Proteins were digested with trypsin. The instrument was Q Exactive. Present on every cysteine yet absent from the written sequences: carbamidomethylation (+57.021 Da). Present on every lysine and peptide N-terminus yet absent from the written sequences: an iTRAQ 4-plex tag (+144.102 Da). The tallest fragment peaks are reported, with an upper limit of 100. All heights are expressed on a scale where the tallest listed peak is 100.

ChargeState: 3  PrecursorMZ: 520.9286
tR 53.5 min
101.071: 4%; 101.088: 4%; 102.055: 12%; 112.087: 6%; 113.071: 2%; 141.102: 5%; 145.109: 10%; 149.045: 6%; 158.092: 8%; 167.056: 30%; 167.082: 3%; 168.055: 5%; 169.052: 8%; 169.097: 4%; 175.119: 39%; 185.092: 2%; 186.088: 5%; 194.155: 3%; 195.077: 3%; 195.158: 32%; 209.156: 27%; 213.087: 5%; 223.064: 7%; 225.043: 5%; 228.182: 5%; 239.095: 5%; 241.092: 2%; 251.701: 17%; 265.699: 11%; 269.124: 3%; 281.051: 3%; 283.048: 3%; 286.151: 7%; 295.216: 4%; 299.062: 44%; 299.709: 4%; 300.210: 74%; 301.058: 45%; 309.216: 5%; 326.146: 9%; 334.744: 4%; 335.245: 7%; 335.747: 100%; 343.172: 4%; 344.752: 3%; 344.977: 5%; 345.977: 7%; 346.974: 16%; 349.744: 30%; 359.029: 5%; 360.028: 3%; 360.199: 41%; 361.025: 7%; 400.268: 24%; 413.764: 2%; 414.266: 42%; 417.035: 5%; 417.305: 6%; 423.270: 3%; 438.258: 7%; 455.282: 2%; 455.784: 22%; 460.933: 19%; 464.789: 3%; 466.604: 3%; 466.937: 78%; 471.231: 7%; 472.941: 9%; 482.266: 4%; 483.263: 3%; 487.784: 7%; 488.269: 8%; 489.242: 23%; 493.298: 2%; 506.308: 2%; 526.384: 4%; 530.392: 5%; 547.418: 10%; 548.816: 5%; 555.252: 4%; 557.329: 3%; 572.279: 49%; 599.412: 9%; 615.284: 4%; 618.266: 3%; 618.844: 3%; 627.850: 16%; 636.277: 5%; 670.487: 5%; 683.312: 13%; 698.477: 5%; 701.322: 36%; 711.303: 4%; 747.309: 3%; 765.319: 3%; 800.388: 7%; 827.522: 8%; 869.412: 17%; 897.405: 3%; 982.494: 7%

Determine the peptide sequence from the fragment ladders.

The neutral mass of the precursor (m/z 520.9286, 3+) is 1559.764 Da.

The y-ion series, read from the C-terminus, with a start of 19.018 (water plus a proton):
y1 175.119: +156.101 = R
y3 360.199: +185.080 = a gap that fits A + N, or G + Q (order open)
y4 489.242: +129.043 = E
y5 636.277: +147.035 = M(+15.99)
y6 765.319: +129.042 = E
Going from the last y ion to the whole peptide (MH+): 795.45 = an unresolved gap

b series (read from the N-terminus; start 1.007, a proton):
b1 417.305: +416.298 = K(+144.10) with the terminal +144.10
b2 530.392: +113.087 = L/I

b 530.392 plus y 765.319 differs from the neutral mass plus two protons by 266.07 = an unresolved gap

That gives KL<gap 266.07>EM(ox)E<gap 185.080>R; these steps do not settle the rest. Read L as L or I.

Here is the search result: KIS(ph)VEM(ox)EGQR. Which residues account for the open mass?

S(ph)V weighs 266.067, for the gap of 266.07.
GQ weighs 185.080, for the gap of 185.080.
Total: 1559.762 Da calculated, 1559.764 Da from the precursor.

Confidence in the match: 0.99
Identified fragments: 101.071: Q immonium; 102.055: E immonium; 112.087: R-NH3 immonium; 145.109: whole tag; 158.092: y1-NH3; 175.119: y1; 209.156: b1(2+); 265.699: b2(2+); 286.151: y2-NH3; 300.210: b3-H3PO4(2+); 343.172: y3-NH3; 349.744: b4-H3PO4(2+); 360.199: y3; 414.266: b5-H3PO4(2+); 417.305: b1; 471.231: y4-H2O; 487.784: b6-H3PO4(2+); 488.269: precursor-H3PO4(3+); 489.242: y4; 530.392: b2; 572.279: y5-CH4SO; 599.412: b3-H3PO4; 618.266: y5-H2O; 636.277: y5; 698.477: b4-H3PO4; 701.322: y6-CH4SO; 747.309: y6-H2O; 765.319: y6; 800.388: y7-CH4SO; 827.522: b5-H3PO4